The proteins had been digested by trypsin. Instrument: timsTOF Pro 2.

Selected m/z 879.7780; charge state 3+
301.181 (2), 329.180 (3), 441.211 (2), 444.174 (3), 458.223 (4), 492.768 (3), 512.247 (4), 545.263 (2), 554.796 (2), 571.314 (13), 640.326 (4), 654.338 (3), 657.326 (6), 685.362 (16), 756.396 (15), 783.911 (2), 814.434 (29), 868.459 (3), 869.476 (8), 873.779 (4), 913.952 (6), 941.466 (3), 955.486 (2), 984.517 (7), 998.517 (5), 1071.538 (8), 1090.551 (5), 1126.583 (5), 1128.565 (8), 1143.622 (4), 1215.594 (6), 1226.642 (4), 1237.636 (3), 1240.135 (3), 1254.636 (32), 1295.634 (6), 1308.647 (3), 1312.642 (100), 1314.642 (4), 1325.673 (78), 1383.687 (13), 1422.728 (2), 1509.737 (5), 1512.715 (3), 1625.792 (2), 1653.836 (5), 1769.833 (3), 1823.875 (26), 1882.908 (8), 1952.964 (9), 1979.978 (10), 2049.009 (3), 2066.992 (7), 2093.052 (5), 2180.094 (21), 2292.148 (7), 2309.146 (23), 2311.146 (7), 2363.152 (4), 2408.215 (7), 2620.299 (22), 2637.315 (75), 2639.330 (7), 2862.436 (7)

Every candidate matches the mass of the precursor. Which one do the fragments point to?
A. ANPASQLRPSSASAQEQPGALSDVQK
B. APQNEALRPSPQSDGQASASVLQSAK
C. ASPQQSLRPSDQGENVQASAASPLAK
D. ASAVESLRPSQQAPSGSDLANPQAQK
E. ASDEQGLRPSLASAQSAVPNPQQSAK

Best fit: D

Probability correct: 0.99
What each peak is:
  329.18 b4
  441.21 int. PSQQ
  444.17 int. PSGSD
  458.22 b5
  512.25 int. PSQQA
  545.26 b6
  554.80 b11-H2O 2+
  571.31 y5
  640.33 b7-H2O
  654.34 b13-H2O 2+
  685.36 y6
  756.40 y7
  814.43 b8
  869.48 y8
  873.78 p-H2O 3+
  941.47 b19 2+
  984.52 y9
  998.52 b10
  1071.54 y10
  1090.55 y21 2+
  1126.58 b11
  1128.57 y11
  1215.59 y12
  1226.64 a12
  1240.14 y24 2+
  1254.64 b12
  1295.63 y13-NH3
  1308.65 b13-NH3
  1312.64 y13
  1325.67 b13
  1383.69 y14
  1422.73 b14
  1509.74 b15
  1653.84 b17
  1823.88 y18
  1952.96 b20
  1979.98 y19
  2049.01 b21-H2O
  2066.99 b21
  2093.05 y20
  2180.09 y21
  2292.15 b23
  2309.15 y22
  2363.15 b24
  2408.22 y23
  2637.32 p